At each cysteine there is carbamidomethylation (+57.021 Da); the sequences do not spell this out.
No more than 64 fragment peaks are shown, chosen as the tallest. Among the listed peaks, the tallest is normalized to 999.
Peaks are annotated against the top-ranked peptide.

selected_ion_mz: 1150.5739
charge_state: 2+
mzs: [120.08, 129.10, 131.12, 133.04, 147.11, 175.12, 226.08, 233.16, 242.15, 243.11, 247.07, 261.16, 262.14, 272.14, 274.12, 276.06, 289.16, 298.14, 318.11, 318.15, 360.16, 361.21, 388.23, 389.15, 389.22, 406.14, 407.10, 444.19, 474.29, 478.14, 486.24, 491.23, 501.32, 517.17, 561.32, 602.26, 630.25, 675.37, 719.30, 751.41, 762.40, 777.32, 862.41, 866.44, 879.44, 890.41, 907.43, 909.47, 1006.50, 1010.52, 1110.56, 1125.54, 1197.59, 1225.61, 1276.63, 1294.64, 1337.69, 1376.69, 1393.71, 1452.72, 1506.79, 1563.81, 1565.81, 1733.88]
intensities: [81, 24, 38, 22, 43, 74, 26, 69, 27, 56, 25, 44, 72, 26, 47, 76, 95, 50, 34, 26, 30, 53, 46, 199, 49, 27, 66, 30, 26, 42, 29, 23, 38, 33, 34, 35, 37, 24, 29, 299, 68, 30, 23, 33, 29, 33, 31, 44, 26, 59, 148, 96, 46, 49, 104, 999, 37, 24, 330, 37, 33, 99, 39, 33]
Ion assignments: 120.08: immonium F, 175.12: y1, 233.16: a2, 242.15: internal LQ, 243.11: internal QN, 261.16: b2, 272.14: y2-17, 289.16: y2, 318.15: internal M(ox)GI, 360.16: internal PFD, 388.23: y3, 389.22: b3, 406.14: internal NSM(ox)G, 486.24: b4-17, 501.32: y4, 751.41: y6, 777.32: b7-17, 866.44: y7, 879.44: a8, 890.41: b8-17, 907.43: b8, 1006.50: b9, 1110.56: y9, 1197.59: y10, 1276.63: y11-18, 1294.64: y11, 1376.69: y12-17, 1393.71: y12, 1506.79: y13, 1563.81: y14, 1733.88: y16-64
Interpretation: FLQNSM(ox)GIVPSPFDSYLVNR 0.99
Modified residues: oxidation on M6
Molecular formula: C104H158N26O31S
Error: +1.1 ppm
Cleavages seen: 14 of 19
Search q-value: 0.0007
Observed mass: 2299.133 Da
Order not fixed by the main ion series: F1-L2, N4-M6, P12-F13, S15-Y16

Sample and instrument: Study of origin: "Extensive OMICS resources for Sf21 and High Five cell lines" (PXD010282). The study's record names Spodoptera frugiperda and Trichoplusia ni. Sample details: strain: Sf21; material: cells; extract: tryptic peptides, high pH reversed-phase prefractionated; method: MaxQuant Andromeda peak list, HCD FTMS. Proteolytic enzyme: trypsin. Multiply charged fragments may be listed at their singly charged m/z, since the data were charge-deconvoluted.